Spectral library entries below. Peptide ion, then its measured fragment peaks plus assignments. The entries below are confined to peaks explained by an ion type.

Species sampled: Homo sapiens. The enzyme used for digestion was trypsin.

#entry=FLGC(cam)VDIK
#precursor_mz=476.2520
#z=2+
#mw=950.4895
691.344  100 y6
804.426  28 y7
432.153  18 GC(cam)VD internal
375.225  8 y3
474.294  7 y4
634.320  6 y5
260.202  6 y2
233.163  5 a2
317.128  5 GC(cam)V internal
261.159  2 b2
375.134  2 C(cam)VD internal
215.103  2 VD internal
430.213  2 LGC(cam)V internal
692.313  2 b6
//
Confidence in the match: 0.99